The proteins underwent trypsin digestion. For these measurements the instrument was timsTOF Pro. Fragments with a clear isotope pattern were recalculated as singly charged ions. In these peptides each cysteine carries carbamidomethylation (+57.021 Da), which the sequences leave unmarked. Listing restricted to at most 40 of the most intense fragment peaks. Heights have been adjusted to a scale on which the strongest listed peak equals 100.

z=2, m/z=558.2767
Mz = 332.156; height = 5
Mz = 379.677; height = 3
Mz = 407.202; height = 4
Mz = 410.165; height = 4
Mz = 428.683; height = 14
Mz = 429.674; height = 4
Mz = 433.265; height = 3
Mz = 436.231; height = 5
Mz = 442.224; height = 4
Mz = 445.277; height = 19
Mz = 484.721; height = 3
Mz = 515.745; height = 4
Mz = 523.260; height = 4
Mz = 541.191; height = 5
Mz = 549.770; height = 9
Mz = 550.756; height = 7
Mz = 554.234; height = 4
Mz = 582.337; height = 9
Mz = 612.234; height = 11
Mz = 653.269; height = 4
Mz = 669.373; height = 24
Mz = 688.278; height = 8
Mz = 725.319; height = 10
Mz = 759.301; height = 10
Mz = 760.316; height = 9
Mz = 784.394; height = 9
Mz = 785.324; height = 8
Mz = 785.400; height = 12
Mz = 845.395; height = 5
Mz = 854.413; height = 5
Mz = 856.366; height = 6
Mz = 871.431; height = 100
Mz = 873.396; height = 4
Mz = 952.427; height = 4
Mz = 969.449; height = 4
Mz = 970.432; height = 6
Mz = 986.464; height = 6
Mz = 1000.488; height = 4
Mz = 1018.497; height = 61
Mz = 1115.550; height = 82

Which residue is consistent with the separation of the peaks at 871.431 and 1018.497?
It works out to 147.066, which fits phenylalanine (F) (residue mass 147.068).

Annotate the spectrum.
[(445.277, "y4"), (582.337, "y5 +H"), (669.373, "y6 +S"), (784.394, "y7 +N(+0.98)"), (871.431, "y8 +S"), (1018.497, "y9 +F"), (332.156, "b3 +PFS"), (785.324, "b7"), (856.366, "b8 +A"), (428.683, "b8(2+)"), (969.449, "b9 +L"), (854.413, "y8-NH3"), (1000.488, "y9-H2O"), (653.269, "b6-H2O"), (952.427, "b9-NH3"), (549.770, "parent-NH3(2+)"), (1115.550, "parent"), (436.231, "int(HNAL)")]

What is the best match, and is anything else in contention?
PFSN(+0.98)SHNALK, probability 99%

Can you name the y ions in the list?
y4, y5, y6, y7, y8 and y9.